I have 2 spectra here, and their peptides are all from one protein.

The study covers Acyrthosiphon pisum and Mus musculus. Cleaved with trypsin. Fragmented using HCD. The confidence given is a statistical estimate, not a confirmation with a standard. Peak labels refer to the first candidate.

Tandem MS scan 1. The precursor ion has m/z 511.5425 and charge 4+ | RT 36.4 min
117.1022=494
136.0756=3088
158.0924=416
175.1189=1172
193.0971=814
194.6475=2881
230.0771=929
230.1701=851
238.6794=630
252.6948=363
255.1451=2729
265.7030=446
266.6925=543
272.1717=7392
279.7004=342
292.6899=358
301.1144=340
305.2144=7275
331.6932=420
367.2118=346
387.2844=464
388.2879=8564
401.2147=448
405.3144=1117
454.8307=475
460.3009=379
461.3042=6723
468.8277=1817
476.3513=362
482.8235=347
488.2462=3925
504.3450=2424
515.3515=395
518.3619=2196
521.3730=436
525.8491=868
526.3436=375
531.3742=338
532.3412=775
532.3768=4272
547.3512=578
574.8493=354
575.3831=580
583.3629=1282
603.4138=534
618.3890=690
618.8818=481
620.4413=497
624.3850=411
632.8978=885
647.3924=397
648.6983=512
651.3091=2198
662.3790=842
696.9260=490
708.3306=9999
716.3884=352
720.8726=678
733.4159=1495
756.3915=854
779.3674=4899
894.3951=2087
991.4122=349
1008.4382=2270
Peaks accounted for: y1 +R = 175.1189 | y2 +P = 272.1717 | y3 +E = 401.2147 | y4 +S = 488.2462 | y5 +Y = 651.3091 | y6 +G = 708.3306 | y7 +A = 779.3674 | y8 +D = 894.3951 | y9 +N = 1008.4382 | y10^2+ +K[TMTpro] = 720.8726 | y11^2+ +A = 756.3915 | y12^3+ +K[TMTpro] = 648.6983 | b2 +VK[TMTpro] = 532.3768 | b2^2+ = 266.6925 | b3 +A = 603.4138 | b4^2+ +K[TMTpro] = 518.3619 | b5^2+ +N = 575.3831 | b6^2+ +D = 632.8978 | b8^2+ +AG = 696.9260 | y1-NH3 = 158.0924 | y2-NH3 = 255.1451 | y9-NH3 = 991.4122 | b2-NH3 = 515.3515 | b6-NH3^2+ = 624.3850 | ND internal = 230.0771 | NDA internal = 301.1144 | K[TMTpro]A-CO internal = 476.3513 | K[TMTpro]A internal = 504.3450 | K[TMTpro]N internal = 547.3512 | AK[TMTpro]N internal = 618.3890 | K[TMTpro]ND internal = 662.3790 | AK[TMTpro]ND internal = 733.4159 | Imm-Y = 136.0756 | tag ion = 305.2144
Potential peptides:
1. VK[TMTpro]AK[TMTpro]NDAGYSEPR [0.99]

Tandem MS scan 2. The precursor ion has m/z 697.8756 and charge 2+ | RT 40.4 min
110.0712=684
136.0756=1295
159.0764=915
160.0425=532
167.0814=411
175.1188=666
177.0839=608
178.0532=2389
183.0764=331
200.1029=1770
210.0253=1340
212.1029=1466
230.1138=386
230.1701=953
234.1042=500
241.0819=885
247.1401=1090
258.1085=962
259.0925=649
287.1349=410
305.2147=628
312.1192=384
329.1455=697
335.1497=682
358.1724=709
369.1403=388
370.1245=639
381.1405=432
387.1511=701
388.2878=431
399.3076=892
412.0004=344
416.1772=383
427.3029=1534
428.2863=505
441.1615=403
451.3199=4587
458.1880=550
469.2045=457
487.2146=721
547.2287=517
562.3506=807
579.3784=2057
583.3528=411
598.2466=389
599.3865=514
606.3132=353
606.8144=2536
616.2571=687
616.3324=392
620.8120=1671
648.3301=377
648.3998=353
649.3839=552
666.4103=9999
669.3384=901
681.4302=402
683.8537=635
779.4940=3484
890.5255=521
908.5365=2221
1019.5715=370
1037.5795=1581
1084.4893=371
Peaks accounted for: y1 +K[TMTpro] = 451.3199 | y2 +Q = 579.3784 | y3 +S = 666.4103 | y4 +I = 779.4940 | y5 +E = 908.5365 | y6 +E = 1037.5795 | b2 +AS = 159.0764 | b3 +A = 230.1138 | b4 +Q = 358.1724 | b5 +E = 487.2146 | b6 +E = 616.2571 | y2-NH3 = 562.3506 | y3-H2O = 648.3998 | y3-NH3 = 649.3839 | y5-H2O = 890.5255 | y6-H2O = 1019.5715 | b3-H2O = 212.1029 | b5-H2O = 469.2045 | b6-H2O = 598.2466 | AQ internal = 200.1029 | EE-H2O internal = 241.0819 | QE internal = 258.1085 | EE internal = 259.0925 | SAQ internal = 287.1349 | AQE internal = 329.1455 | QEE-H2O internal = 369.1403 | QEE internal = 387.1511 | SAQE internal = 416.1772 | AQEE internal = 458.1880 | tag ion = 305.2147
Potential peptides:
1. ASAQEEISQK[TMTpro] [0.99]

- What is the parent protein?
  Titin (Ttn, A2ASS6, Mus musculus).